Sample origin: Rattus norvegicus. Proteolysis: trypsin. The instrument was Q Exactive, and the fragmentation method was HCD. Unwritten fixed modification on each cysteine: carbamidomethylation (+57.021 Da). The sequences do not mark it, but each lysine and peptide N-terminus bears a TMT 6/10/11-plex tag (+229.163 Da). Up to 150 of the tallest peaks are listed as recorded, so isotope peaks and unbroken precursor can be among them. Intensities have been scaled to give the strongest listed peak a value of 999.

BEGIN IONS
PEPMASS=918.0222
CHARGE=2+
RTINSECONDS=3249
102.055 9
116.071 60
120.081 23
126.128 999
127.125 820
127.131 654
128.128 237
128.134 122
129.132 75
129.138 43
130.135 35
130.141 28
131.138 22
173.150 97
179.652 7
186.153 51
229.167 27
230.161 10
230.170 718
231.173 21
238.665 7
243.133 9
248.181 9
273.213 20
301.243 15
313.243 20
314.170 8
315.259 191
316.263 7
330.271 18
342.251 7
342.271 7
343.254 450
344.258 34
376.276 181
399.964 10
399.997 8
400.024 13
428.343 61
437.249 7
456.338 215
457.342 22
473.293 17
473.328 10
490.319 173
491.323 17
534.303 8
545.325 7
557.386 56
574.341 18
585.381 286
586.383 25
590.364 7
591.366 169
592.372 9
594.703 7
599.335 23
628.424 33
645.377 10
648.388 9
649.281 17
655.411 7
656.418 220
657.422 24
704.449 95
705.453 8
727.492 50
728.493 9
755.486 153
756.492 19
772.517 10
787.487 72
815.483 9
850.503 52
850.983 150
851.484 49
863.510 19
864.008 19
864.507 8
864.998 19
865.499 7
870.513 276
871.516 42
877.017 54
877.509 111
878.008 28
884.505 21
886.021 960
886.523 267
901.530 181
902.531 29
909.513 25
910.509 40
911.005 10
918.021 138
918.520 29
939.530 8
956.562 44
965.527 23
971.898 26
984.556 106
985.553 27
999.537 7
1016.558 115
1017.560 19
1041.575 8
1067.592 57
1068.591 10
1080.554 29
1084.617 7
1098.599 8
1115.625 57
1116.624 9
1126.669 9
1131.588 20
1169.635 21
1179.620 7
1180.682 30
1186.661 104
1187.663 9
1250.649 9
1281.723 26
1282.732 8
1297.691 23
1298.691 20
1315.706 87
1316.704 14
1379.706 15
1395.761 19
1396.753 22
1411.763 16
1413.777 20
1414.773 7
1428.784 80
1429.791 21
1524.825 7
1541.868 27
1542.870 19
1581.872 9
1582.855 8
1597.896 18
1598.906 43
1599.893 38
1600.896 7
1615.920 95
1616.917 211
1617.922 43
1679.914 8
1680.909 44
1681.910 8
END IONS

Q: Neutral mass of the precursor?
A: (m/z − 1.00728) × 2 = 1834.030 Da.

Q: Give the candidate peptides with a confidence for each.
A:
- LIEAVDNM(ox)LTNK (firm)

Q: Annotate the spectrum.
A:
102.06  imm(E)
126.13  reporter
127.13  reporter
127.13  reporter
128.13  reporter
128.13  reporter
129.13  reporter
129.14  reporter
130.14  reporter
130.14  reporter
131.14  reporter
230.17  cleaved tag
231.17  cleaved tag isotope
243.13  internal-IE
314.17  internal-IEA
315.26  a1
316.26  a1 isotope
343.25  b1
344.26  b1 isotope
376.28  y1
428.34  a2
456.34  b2
457.34  b2 isotope
473.29  y2-NH3
490.32  y2
491.32  y2 isotope
557.39  a3
574.34  y3-NH3
585.38  b3
586.38  b3 isotope
591.37  y3
592.37  y3 isotope
628.42  a4
656.42  b4
657.42  b4 isotope
704.45  y4
705.45  y4 isotope
727.49  a5
728.49  a5 isotope
755.49  b5
756.49  b5 isotope
787.49  y5-CH4SO
870.51  b6
871.52  b6 isotope
886.02  p-CH4SO^2
886.52  p-CH4SO^2 isotope
901.53  y6-CH4SO
902.53  y6-CH4SO isotope
909.51  p-NH3^2
918.02  p^2
918.52  p^2 isotope
956.56  a7
965.53  y6
984.56  b7
985.55  b7 isotope
1016.56  y7-CH4SO
1017.56  y7-CH4SO isotope
1067.59  b8-CH4SO
1068.59  b8-CH4SO isotope
1080.55  y7
1115.63  y8-CH4SO
1116.62  y8-CH4SO isotope
1131.59  b8
1179.62  y8
1180.68  b9-CH4SO
1186.66  y9-CH4SO
1187.66  y9-CH4SO isotope
1250.65  y9
1281.72  b10-CH4SO
1282.73  b10-CH4SO isotope
1315.71  y10-CH4SO
1316.70  y10-CH4SO isotope
1379.71  y10
1395.76  b11-CH4SO
1396.75  b11-CH4SO isotope
1428.78  y11-CH4SO
1429.79  y11-CH4SO isotope